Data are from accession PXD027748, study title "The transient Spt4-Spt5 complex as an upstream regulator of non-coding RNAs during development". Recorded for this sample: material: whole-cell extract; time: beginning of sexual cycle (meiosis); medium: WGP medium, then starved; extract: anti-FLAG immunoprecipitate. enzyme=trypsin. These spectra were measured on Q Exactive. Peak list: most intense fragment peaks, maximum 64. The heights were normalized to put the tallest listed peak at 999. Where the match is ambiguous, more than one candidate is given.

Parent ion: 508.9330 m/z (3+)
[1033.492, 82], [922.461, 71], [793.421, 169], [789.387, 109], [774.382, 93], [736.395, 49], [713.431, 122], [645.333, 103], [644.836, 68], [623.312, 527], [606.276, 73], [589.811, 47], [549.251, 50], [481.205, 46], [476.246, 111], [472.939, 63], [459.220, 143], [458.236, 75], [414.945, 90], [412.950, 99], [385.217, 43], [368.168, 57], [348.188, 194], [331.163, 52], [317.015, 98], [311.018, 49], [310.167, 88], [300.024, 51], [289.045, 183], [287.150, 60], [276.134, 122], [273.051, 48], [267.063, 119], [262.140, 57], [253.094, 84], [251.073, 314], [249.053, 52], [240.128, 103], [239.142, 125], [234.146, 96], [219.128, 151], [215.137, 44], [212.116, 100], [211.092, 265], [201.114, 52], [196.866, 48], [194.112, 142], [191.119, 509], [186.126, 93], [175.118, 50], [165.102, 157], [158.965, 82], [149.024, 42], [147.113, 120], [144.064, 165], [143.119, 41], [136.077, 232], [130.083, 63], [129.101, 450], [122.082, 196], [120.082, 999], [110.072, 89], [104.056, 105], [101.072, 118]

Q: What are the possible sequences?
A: AFQKQEGIFQNSK
Confidence in the match: 99%

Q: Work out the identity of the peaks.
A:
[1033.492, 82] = y9-NH3, [922.461, 71] = y8, [793.421, 169] = y7, [789.387, 109] = b7, [774.382, 93] = ?, [736.395, 49] = y6, [713.431, 122] = ?, [645.333, 103] = y11-NH3++, [644.836, 68] = y11-H2O++, [623.312, 527] = y5, [606.276, 73] = ?, [589.811, 47] = y10++, [549.251, 50] = ?, [481.205, 46] = ?, [476.246, 111] = y4, [472.939, 63] = ?, [459.220, 143] = y4-NH3, [458.236, 75] = b4-NH3, [414.945, 90] = ?, [412.950, 99] = ?, [385.217, 43] = int. QKQ, [368.168, 57] = ?, [348.188, 194] = y3, [331.163, 52] = y3-NH3, [317.015, 98] = ?, [311.018, 49] = ?, [310.167, 88] = ?, [300.024, 51] = ?, [289.045, 183] = ?, [287.150, 60] = ?, [276.134, 122] = int. FQ, [273.051, 48] = ?, [267.063, 119] = ?, [262.140, 57] = ?, [253.094, 84] = ?, [251.073, 314] = ?, [249.053, 52] = ?, [240.128, 103] = ?, [239.142, 125] = ?, [234.146, 96] = y2, [219.128, 151] = ?, [215.137, 44] = ?, [212.116, 100] = ?, [211.092, 265] = ?, [201.114, 52] = ?, [196.866, 48] = ?, [194.112, 142] = ?, [191.119, 509] = a2, [186.126, 93] = ?, [175.118, 50] = ?, [165.102, 157] = ?, [158.965, 82] = ?, [149.024, 42] = ?, [147.113, 120] = y1, [144.064, 165] = ?, [143.119, 41] = ?, [136.077, 232] = ?, [130.083, 63] = ?, [129.101, 450] = y1-H2O, [122.082, 196] = ?, [120.082, 999] = F immonium, [110.072, 89] = ?, [104.056, 105] = ?, [101.072, 118] = Q immonium

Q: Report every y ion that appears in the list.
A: y1, y2, y3, y4, y5, y6, y7, y8 and y10.

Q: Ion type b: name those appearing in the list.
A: b7.

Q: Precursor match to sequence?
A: Referenced to the computed m/z of 508.9317, the error is +2.6 ppm.

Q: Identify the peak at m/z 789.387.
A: Assignment for m/z 789.387: b7, i.e. the first 7 residues (AFQKQEG), charge 1+.